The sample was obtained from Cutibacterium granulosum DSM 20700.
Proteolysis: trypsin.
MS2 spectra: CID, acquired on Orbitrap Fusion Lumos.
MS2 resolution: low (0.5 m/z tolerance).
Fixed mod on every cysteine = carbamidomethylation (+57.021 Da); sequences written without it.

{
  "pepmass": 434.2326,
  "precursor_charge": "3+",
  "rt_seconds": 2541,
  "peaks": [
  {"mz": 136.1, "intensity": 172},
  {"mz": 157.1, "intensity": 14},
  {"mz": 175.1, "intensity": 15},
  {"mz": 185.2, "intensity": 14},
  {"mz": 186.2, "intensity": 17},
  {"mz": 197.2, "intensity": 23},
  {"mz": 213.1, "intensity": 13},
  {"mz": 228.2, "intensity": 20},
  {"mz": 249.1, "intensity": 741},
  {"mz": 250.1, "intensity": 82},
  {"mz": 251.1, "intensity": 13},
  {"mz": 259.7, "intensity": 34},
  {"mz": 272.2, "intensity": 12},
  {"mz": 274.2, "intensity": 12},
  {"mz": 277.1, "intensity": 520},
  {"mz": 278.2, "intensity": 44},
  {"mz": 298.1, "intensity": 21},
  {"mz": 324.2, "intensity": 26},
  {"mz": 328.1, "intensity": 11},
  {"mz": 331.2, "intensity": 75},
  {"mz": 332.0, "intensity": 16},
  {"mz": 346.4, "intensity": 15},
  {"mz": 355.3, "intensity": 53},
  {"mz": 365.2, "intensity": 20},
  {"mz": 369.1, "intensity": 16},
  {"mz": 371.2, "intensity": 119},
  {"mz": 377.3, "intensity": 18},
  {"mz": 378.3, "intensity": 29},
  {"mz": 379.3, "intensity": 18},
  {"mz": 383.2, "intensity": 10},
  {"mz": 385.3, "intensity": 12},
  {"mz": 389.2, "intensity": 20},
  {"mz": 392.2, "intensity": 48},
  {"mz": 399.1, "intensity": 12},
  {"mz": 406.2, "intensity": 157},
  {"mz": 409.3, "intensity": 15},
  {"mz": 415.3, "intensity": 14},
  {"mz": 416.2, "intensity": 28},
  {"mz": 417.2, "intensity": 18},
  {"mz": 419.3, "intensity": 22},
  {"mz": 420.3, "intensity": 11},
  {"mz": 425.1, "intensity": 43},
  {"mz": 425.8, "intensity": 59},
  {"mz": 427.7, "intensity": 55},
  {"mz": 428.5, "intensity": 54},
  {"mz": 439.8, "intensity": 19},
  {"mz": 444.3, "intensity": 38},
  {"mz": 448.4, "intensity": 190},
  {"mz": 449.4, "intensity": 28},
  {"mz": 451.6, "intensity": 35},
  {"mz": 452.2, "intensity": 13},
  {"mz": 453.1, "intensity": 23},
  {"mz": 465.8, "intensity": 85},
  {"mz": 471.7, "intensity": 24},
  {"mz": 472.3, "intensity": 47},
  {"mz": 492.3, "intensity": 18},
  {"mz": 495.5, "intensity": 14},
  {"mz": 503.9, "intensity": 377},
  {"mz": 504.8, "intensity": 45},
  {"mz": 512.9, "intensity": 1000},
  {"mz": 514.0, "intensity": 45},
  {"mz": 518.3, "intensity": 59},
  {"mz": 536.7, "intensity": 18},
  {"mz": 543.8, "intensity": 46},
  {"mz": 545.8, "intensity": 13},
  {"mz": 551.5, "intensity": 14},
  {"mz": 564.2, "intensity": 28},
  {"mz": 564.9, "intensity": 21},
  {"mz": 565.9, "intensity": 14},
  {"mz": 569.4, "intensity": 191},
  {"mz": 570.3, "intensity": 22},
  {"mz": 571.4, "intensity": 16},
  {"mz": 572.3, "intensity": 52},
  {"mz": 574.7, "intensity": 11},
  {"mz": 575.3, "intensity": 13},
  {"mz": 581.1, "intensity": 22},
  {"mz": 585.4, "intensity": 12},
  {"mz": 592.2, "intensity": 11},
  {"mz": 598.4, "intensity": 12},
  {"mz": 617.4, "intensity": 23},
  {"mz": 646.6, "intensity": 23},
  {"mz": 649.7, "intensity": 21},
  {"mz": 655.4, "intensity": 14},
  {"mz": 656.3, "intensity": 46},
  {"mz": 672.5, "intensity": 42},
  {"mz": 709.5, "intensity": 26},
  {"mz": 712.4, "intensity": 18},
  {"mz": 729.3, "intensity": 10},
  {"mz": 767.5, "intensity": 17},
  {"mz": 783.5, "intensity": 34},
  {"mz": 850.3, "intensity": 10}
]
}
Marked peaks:
* 331.2 = y3
* 444.3 = y4
* 572.3 = y5
* 709.5 = y6
* 355.3 = y6 2+
* 448.4 = y7 2+
* 512.9 = y8 2+
* 569.4 = y9 2+
* 277.1 = b2
* 406.2 = b3
* 365.2 = b5 2+
* 503.9 = y8-H2O 2+
* 249.1 = a2
* 136.1 = imm Y
Peptide call: YLEWHQLGVR
Est. probability: 0.99
Monoisotopic mass: 1299.6724 Da | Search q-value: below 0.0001 | Residues whose order the peaks leave open: G8-R10